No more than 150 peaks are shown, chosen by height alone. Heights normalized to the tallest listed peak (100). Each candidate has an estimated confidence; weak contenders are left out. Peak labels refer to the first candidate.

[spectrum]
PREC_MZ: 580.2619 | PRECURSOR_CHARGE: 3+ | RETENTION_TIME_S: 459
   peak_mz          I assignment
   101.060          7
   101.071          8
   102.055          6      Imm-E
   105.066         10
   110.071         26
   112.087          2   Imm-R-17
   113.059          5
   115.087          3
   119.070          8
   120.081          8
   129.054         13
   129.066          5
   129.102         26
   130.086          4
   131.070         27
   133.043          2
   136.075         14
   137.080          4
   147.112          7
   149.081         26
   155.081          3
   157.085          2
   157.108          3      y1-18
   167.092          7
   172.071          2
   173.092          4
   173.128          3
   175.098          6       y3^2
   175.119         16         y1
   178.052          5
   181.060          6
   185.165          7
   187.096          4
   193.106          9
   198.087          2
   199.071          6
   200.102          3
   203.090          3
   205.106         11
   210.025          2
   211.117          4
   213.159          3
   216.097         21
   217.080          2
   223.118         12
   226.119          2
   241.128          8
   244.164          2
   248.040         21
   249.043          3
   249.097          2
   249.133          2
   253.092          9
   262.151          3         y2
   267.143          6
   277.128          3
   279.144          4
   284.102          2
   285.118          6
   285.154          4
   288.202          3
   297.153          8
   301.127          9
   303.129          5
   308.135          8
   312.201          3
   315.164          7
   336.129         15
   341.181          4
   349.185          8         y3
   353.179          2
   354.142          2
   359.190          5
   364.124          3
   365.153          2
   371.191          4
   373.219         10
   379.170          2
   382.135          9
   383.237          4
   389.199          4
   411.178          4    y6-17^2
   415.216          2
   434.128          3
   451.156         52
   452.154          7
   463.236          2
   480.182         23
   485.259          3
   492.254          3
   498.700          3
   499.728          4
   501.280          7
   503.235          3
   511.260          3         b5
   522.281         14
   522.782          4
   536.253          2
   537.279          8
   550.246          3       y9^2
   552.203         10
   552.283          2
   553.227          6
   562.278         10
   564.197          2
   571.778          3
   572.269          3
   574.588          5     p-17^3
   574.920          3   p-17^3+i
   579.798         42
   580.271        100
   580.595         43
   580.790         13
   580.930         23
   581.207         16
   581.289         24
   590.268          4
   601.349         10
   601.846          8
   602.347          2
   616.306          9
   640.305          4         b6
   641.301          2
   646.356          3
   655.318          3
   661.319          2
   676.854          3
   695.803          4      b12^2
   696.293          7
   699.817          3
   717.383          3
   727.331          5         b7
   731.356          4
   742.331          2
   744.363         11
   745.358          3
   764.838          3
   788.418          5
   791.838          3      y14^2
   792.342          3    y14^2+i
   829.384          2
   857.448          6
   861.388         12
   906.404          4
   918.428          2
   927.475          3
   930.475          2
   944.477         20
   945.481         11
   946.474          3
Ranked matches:
1) RGPAEESSSW[Dioxidation]RDSSR (0.35)
Observed mass: 1737.764 Da

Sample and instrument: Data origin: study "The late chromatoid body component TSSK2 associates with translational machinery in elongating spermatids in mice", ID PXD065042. Source organism: Mus musculus. Sample conditions: strain: C57BL/6; material: testis lysate; treatment: anti-TSSK2 immunoprecipitation; extract: co-immunoprecipitation on Protein G beads. The sample was digested using trypsin. The instrument was Q Exactive HF, and the fragmentation method was HCD.